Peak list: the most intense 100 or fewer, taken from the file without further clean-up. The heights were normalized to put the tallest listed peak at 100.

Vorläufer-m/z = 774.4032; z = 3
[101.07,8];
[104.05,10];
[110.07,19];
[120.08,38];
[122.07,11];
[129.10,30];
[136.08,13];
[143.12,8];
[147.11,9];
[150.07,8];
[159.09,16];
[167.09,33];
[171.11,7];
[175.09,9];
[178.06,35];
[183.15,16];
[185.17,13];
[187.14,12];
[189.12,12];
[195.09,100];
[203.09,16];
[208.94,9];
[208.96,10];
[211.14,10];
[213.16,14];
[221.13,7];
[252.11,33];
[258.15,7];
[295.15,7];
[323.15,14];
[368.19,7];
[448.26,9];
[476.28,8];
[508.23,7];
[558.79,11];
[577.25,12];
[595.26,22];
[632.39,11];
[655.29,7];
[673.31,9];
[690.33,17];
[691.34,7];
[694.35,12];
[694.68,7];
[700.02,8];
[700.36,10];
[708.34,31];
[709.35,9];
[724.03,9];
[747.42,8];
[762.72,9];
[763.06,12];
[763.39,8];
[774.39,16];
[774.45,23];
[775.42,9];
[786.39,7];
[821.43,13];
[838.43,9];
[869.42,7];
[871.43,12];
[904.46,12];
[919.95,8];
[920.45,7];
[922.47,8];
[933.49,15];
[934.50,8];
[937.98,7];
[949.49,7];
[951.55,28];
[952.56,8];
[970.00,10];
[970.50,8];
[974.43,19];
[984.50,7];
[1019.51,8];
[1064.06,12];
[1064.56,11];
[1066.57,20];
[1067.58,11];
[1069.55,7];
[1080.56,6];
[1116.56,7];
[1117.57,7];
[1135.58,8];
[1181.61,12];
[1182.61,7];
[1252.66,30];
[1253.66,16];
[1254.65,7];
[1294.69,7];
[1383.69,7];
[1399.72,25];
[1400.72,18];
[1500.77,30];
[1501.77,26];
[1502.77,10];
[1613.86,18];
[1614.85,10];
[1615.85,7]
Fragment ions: b2 (195.09) | immonium F (120.08) | b3 (252.11) | a2 (167.09) | b9 (708.34) | y12 (1500.77) | y10 (1252.66) | y8 (951.55) | y12 M+1 (1501.77) | y11 (1399.72) | b8 (595.26) | y9 (1066.57) | immonium H (110.07) | y11 M+1 (1400.72) | y13 (1613.86) | b9-H2O (690.33) | y10 M+1 (1253.66) | immonium W (159.09) | internal MA (203.09) | b4 (323.15) | b10 (821.43) | immonium Y (136.08) | b8-H2O (577.25) | b11-H2O (904.46) | y20^2+ (1064.06) | y2 (189.12) | y9 M+1 (1067.58) | y20^2+ M+1 (1064.56) | y13 M+1 (1614.85) | immonium M (104.05) | y12 M+2 (1502.77) | internal MA-CO (175.09) | y4 (448.26) | b9 M+1 (709.35) | b11 (922.47) | y8 M+1 (952.56) | y8^2+ (476.28) | b12 (1069.55) | b7 (508.23) | y10 M+2 (1254.65) | y2-H2O (171.11) | a4 (295.15) | b9-H2O M+1 (691.34) | y13 M+2 (1615.85)
Ranking:
1. GHGAGGASILTFWDARLYKMAV 99%
Mods: none | Theoretical neutral mass: 2320.1787 Da | Error: +3.9 ppm | Share of listed intensity explained: 57% | Bonds covered: 13 of 21 | Measured neutral mass: 2320.188 Da | Order not fixed by the main ion series: G1-H2, G5-A7, A15-Y18, K19-M20, A21-V22

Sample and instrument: Species of origin: Homo sapiens. Recorded for this sample: material: stimulated saliva; extract: LysC and trypsin digest; method: nano-LC C18 reversed phase, Q Exactive HF, top12 DDA HCD. Fragmentation | HCD.